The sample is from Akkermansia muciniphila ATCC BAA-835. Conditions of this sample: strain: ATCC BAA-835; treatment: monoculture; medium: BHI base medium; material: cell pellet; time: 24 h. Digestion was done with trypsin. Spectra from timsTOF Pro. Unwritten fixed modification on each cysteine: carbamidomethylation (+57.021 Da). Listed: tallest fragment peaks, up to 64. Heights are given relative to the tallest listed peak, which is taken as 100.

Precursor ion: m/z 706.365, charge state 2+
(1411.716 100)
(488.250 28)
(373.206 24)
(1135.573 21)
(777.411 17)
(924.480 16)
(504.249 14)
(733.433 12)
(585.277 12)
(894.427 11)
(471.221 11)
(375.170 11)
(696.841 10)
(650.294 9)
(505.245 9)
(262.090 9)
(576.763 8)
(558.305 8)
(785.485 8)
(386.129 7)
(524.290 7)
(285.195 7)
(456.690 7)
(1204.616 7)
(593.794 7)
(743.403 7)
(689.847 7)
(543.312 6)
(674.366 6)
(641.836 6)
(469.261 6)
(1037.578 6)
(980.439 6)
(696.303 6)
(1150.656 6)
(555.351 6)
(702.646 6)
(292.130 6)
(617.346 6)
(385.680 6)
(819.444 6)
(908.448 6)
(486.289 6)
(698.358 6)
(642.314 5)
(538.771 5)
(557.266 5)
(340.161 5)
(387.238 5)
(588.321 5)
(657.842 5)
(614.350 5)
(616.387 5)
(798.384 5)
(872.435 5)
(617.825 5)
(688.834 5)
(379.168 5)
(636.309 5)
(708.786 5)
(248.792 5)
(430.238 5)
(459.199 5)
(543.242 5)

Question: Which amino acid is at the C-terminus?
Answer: The residue is lysine (K).

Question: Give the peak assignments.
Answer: y3 +PEK = 373.206 | y4 +L = 486.289 | y5 +Q = 614.350 | y6 +Y = 777.411 | y7 +F = 924.480 | y8 +L = 1037.578 | y9 +L = 1150.656 | b2 +NM[+15.9949] = 262.090 | b3 +L = 375.170 | b4 +L = 488.250 | b6 +FY = 798.384 | y4-NH3 = 469.261 | b4-NH3 = 471.221 | b7-H2O = 908.448 | precursor-CH4SO^2+ = 674.366

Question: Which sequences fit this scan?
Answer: NM[+15.9949]LLFYQLPEK, confident, 99%

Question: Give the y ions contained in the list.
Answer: y3, y4, y5, y6, y7, y8 and y9.

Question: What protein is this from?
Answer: Methyltransferase (Amuc_0475, B2UNU3), residues 181 to 191.

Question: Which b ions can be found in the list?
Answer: b2, b3, b4 and b6.